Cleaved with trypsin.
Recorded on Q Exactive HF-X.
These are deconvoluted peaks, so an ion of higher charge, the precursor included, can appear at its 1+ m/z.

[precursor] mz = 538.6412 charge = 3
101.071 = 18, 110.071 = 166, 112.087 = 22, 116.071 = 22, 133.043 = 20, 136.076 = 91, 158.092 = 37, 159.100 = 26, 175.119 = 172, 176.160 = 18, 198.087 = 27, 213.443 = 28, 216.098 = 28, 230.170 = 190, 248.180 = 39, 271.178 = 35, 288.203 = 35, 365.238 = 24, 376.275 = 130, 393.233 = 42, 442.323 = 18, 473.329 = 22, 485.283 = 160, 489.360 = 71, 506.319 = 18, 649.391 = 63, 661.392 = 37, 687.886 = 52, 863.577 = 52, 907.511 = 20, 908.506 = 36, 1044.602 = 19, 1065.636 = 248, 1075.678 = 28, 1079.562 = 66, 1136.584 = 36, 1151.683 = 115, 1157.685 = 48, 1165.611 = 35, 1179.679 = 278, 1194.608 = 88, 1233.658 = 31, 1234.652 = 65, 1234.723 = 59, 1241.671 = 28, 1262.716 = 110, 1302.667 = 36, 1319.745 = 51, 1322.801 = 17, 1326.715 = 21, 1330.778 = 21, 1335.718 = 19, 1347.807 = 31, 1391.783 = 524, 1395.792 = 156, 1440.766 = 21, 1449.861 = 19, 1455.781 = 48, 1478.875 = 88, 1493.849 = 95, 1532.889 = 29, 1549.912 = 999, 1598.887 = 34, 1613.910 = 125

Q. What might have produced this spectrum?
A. (+229.16)-YLK(+229.16)SDNM(+15.99)IR
Probability correct: 0.99

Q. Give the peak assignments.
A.
- imm(R-NH3), 112.087
- imm(Y), 136.076
- y1-NH3, 158.092
- y1, 175.119
- intact tag, 230.170
- y2-NH3, 271.178
- y2, 288.203
- a1, 365.238
- b1, 393.233
- y4-CH4SO, 485.283
- b2, 506.319
- b3, 863.577
- y7-CH4SO, 1044.602
- b5, 1065.636
- a6, 1151.683
- y8-CH4SO, 1157.685
- b6, 1179.679
- b7-CH4SO, 1262.716
- b7, 1326.715
- parent, 1613.910